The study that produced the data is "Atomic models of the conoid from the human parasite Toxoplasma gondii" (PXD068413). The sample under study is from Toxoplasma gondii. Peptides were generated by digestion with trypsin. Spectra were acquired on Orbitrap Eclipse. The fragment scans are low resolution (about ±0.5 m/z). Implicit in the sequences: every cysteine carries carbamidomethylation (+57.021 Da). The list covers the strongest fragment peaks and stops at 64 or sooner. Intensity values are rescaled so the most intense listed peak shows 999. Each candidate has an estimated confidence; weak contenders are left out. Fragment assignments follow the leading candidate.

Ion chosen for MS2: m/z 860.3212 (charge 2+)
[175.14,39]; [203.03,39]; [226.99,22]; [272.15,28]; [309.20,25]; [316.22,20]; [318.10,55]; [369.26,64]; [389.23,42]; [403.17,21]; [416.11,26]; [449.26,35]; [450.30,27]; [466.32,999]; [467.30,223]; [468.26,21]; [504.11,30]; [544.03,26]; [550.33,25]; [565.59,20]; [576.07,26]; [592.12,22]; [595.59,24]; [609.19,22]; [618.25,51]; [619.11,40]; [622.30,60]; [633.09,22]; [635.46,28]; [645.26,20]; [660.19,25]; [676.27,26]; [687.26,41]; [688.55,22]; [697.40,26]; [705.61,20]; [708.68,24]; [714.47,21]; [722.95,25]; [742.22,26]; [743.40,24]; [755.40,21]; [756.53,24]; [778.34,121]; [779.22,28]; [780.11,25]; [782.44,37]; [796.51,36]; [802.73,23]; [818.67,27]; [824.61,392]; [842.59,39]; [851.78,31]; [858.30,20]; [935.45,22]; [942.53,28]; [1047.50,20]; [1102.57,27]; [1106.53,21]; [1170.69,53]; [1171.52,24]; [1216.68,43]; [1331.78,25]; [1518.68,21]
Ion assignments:
- 466.32: y4
- 467.30: y4 iso1
- 778.34: b6
- 369.26: y3
- 622.30: y6
- 318.10: b2
- 618.25: b5
- 1216.68: y10
- 389.23: b3
- 203.03: b1
- 782.44: y7
- 449.26: y4-17
- 504.11: b4
- 779.22: b6 iso1
- 272.15: y2
- 942.53: y8
- 1102.57: y9
Possible identities:
  (+42.01)-CDADNCCCGVPPPR [almost certain, 99%]
PTMs: acetylation on the N-terminus
Formula: C65H102N22O25S4
Calculated monoisotopic mass: 1718.6269 Da
Mass error: +0.5 ppm
Intensity explained: 55%
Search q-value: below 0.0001
Source protein: Transmembrane protein (TGME49_253690, A0A125YUU8)
Location: 2-15
Neutral mass: 1718.628 Da
Order taken from the database: G9-V10, P13-R14